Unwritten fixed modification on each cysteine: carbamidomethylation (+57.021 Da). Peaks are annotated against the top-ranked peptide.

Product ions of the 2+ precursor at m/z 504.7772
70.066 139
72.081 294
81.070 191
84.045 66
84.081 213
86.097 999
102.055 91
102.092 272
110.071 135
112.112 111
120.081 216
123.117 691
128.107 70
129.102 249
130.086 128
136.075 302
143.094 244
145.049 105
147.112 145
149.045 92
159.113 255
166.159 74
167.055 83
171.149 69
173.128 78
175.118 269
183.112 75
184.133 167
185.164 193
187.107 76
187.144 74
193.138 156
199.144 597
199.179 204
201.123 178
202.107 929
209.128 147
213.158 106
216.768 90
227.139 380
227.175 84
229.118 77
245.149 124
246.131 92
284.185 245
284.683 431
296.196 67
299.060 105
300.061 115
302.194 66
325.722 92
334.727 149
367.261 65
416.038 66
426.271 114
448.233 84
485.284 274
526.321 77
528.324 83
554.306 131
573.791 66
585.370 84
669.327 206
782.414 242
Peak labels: {"84.045": "Imm-E-H2O", "86.097": "Imm-L/I", "102.055": "Imm-E", "110.071": "Imm-H", "112.112": "a1", "175.118": "y1", "199.144": "a2", "209.128": "b2-H2O", "227.139": "b2", "554.306": "y4", "669.327": "y5", "782.414": "y6"}
Top candidate: [Delta:H(2)C(2)]-LSLDELHR, probability 0.40

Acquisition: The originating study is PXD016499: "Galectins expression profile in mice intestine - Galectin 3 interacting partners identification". The sample is from Mus musculus. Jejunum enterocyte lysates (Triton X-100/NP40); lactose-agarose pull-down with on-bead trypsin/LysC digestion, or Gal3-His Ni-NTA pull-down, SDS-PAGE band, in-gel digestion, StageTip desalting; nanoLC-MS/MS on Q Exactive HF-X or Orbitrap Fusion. Recorded for this sample: strain: C57BL/6; material: jejunum enterocytes. Proteins were cut into peptides with trypsin. For these spectra the fragmentation method was HCD.